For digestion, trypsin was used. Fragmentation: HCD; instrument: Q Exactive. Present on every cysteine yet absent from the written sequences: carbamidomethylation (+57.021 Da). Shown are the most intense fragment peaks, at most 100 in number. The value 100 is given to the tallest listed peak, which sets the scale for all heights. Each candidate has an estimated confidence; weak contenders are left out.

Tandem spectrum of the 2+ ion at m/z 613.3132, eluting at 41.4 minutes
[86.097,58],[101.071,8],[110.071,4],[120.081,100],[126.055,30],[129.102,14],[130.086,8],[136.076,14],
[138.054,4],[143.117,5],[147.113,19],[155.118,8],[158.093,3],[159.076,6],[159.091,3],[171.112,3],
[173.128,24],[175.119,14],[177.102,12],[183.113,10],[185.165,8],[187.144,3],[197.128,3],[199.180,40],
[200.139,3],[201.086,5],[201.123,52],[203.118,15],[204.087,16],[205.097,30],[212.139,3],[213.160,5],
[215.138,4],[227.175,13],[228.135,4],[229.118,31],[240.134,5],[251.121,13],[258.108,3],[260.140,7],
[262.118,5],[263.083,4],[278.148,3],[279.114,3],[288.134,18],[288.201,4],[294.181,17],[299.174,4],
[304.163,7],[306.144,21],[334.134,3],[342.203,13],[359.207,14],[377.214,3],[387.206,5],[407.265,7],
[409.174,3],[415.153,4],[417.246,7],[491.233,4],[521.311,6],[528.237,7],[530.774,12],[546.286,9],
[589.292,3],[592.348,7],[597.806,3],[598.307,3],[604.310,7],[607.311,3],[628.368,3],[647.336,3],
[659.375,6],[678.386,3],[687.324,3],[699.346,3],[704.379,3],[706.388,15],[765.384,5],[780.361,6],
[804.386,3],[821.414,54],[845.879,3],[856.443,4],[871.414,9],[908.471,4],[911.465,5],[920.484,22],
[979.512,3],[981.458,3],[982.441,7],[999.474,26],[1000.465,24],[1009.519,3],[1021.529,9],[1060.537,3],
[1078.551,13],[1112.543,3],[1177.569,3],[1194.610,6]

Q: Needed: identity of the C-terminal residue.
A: The residue is lysine (K).

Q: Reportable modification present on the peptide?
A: None to report.

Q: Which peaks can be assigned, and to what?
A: 86.10 = L/I immonium; 120.08 = F immonium; 129.10 = y1-H2O; 130.09 = y1-NH3; 147.11 = y1; 159.08 = int. GT; 173.13 = int. TV-CO; 177.10 = a2; 183.11 = int. TV-H2O; 200.14 = int. NL-CO; 201.12 = int. TV; 205.10 = b2; 228.14 = int. NL; 278.15 = a3; 288.13 = b3-H2O; 294.18 = y2; 306.14 = b3; 387.21 = b4-H2O; 407.27 = y3; 521.31 = y4; 530.77 = y10-H2O^2; 592.35 = y5; 604.31 = precursor-H2O^2; 706.39 = y6; 804.39 = y7-NH3; 821.41 = y7; 920.48 = y8; 1021.53 = y9; 1060.54 = y10-H2O; 1078.55 = y10

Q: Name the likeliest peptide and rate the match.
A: FGTVDNANLFK
Estimated probability: 0.99

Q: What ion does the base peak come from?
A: m/z 120.081 is due to F immonium, that is, the immonium ion of phenylalanine.